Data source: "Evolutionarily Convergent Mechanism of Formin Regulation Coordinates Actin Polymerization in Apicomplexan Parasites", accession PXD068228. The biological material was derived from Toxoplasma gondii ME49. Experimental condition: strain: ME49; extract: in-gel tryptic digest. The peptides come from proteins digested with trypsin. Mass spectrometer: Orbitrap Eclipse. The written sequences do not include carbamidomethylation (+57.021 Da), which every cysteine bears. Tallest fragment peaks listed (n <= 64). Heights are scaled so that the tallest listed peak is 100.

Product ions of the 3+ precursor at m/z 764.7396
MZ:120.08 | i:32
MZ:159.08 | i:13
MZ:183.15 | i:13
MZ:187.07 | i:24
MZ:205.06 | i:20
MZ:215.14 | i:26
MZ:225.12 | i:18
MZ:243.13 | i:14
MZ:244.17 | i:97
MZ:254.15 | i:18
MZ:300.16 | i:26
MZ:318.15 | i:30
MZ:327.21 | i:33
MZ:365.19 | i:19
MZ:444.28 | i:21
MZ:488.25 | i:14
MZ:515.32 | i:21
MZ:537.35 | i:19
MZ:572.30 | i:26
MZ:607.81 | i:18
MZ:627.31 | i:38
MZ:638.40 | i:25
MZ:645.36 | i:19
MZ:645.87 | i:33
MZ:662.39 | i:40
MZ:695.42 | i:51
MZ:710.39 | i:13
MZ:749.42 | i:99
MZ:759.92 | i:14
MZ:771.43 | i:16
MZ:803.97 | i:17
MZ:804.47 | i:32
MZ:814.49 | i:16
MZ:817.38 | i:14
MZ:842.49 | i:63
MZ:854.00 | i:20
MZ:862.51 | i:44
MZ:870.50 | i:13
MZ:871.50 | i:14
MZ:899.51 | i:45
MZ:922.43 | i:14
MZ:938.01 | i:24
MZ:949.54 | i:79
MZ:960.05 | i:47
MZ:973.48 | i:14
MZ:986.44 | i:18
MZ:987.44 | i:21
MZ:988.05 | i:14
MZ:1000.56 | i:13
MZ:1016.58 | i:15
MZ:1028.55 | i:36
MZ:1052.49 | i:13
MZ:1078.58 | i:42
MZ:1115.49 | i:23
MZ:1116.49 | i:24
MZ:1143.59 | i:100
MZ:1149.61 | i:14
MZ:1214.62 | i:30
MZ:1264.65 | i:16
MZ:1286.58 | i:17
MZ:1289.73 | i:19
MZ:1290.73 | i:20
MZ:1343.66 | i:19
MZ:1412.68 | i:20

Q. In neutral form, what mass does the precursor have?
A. 2291.197 Da [(m/z − 1.00728) × 3].

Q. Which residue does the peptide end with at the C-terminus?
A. Lysine, K.

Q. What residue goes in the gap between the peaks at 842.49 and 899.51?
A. Subtraction gives 57.02, which matches the residue mass of glycine (G) (57.02).

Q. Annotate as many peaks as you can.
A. 120.08 is imm F, 159.08 is int. TG, 187.07 is int. GE, 215.14 is int. LT, 244.17 is y2, 327.21 is b3, 444.28 is y4, 515.32 is y5, 537.35 is b5, 572.30 is b11^2, 607.81 is b12^2, 638.40 is b6, 645.36 is y6-NH3, 662.39 is y6, 695.42 is b7, 749.42 is y7, 814.49 is a8, 842.49 is b8, 862.51 is y8, 899.51 is b9, 949.54 is y9, 1000.56 is a10, 1028.55 is b10, 1078.58 is y10, 1143.59 is b11, 1149.61 is y11, 1214.62 is b12, 1264.65 is y12, 1343.66 is b13, 1412.68 is b14-H2O

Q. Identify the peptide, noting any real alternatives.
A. VARPLTGFGEDAESLSFASLPK (0.90)

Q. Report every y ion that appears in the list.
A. y2, y4, y5, y6, y7, y8, y9, y10, y11 and y12.

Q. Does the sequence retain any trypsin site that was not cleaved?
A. No.